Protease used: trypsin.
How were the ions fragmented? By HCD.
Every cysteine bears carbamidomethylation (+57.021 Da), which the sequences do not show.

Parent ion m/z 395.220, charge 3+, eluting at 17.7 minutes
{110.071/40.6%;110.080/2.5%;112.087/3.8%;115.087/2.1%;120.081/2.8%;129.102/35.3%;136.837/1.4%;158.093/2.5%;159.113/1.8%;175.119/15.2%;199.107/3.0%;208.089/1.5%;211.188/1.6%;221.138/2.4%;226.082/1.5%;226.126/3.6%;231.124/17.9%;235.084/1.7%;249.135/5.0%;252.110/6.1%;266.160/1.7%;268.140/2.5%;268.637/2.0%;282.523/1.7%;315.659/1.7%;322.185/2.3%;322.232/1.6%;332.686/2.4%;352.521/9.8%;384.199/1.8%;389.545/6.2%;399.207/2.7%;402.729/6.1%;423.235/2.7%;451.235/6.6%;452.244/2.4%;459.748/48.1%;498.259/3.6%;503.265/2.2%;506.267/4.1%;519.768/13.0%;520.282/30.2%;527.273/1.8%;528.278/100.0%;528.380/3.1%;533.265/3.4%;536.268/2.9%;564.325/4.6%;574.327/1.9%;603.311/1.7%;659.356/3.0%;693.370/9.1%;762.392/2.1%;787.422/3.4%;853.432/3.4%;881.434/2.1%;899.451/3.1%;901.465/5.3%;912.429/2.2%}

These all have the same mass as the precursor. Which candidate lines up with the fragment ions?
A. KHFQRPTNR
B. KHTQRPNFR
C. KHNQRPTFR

C; KHNQRPTFR.

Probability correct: 0.99
Annotated peaks:
- y1+ +R, 175.119
- y2+ +F, 322.185
- y3+ +T, 423.235
- y4+ +P, 520.282
- y6++ +QR, 402.729
- y7++ +N, 459.748
- y8++ +H, 528.278
- y8+++, 352.521
- b2+ +KH, 266.160
- b5++ +NQR, 332.686
- y1-NH3+, 158.093
- y4-NH3+, 503.265
- y5-NH3+, 659.356
- y6-NH3+, 787.422
- y7-NH3+, 901.465
- y7-NH3++, 451.235
- y8-NH3++, 519.768
- b2-NH3+, 249.135
- parent-NH3+++, 389.545
- internal PT, 199.107
- internal HN, 252.110
- internal NQR, 399.207
- internal HNQR, 536.268
- imm. H, 110.071
- imm. R-NH3, 112.087
- imm. F, 120.081